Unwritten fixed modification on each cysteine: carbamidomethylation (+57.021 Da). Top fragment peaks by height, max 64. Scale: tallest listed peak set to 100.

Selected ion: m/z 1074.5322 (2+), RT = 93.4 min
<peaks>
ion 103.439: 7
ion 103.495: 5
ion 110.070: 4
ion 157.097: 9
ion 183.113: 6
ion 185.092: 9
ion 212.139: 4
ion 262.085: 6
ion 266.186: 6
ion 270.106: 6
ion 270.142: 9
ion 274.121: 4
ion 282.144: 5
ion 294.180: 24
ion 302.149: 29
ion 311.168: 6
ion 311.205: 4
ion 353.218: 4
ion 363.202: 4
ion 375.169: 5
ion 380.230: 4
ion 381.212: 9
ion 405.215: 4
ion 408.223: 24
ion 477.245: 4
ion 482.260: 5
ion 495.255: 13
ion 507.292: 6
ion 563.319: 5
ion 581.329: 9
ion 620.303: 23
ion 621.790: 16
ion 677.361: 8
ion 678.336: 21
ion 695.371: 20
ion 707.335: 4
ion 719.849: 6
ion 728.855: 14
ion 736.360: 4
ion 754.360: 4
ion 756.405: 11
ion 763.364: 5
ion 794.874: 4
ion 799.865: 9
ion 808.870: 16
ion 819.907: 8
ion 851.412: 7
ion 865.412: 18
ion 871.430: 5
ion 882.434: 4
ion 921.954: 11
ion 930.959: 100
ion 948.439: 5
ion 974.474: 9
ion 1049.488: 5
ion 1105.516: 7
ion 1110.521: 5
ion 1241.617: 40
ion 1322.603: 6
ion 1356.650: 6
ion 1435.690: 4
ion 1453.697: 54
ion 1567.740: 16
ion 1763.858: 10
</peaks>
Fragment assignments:
immonium H	110.07
int. SP-28	157.10
b2-18	183.11
int. SP	185.09
int. TC	262.09
b3-18	270.14
int. CL	274.12
int. SPP	282.14
int. PPV	294.18
int. PVN	311.17
int. LTC	375.17
int. SPPV	381.21
y3	405.22
int. PPVN	408.22
b5	482.26
b6-18	563.32
b6	581.33
int. PPVNPD	620.30
b7-18	677.36
b7	695.37
y6	756.41
y7	871.43
y16^2	882.43
y17-18^2	921.95
y17^2	930.96
y18^2	974.47
y11	1241.62
y12	1356.65
y13-18	1435.69
y13	1453.70
y14	1567.74
y16	1763.86
Candidates, best first:
* VTSPPVNPDPTTADHLTCLL	secure
Formula: C93H150N24O32S | Mass error: -3.3 ppm | Bond coverage: 11 of 19 | Protein: Dihydropyrimidinase-related protein 4 (DPYSL4, O14531) | Protein positions: 302-321 | Organism: Homo sapiens | Measured neutral mass: 2147.050 Da

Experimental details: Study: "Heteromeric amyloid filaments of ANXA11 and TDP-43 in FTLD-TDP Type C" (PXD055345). Taxonomy: Homo sapiens. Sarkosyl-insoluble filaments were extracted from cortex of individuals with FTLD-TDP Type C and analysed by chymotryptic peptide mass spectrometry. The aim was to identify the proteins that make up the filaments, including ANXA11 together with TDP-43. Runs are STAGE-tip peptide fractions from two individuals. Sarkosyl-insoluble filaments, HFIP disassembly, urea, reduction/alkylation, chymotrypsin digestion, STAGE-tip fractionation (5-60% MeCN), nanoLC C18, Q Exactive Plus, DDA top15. Experimental condition: material: prefrontal cortex, sarkosyl-insoluble filament extract; clinical group: FTLD-TDP type C; extract: sarkosyl-insoluble, chymotrypsin digest; fraction: 4. The proteins underwent chymotrypsin digestion. MS/MS on Q Exactive Plus, fragmentation by HCD.